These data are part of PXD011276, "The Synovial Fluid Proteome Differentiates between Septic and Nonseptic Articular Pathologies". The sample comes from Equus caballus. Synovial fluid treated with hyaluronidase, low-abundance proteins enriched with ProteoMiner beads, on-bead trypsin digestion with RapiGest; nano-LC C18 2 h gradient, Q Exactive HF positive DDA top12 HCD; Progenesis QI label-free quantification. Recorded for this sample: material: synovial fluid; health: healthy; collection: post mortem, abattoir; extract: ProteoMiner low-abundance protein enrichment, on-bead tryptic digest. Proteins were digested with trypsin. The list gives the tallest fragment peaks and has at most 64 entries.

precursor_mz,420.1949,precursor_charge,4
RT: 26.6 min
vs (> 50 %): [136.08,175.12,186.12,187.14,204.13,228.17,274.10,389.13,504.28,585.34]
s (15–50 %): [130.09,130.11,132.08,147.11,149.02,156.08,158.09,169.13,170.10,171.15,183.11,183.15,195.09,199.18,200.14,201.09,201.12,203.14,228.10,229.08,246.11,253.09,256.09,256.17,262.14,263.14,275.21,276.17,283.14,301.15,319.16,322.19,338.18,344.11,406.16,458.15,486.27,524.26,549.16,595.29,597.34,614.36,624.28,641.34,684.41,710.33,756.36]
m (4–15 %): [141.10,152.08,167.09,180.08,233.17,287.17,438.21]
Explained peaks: 147.11 y1 +K, 204.13 y2 +G, 319.16 y3 +D, 504.28 y5 +GK, 641.34 y6 +H, 756.36 y7 +D, 274.10 b2 +(cam)-SE, 389.13 b3 +D, 549.16 b4 +C(cam), 130.09 y1-NH3, 186.12 y2-H2O, 301.15 y3-H2O, 486.27 y5-H2O, 256.09 b2-H2O, 246.11 a2, 438.21 DHGK internal
Top candidate: (cam)-SEDC(cam)FILDHGKDGK
Confidence: leaning
Next best: none found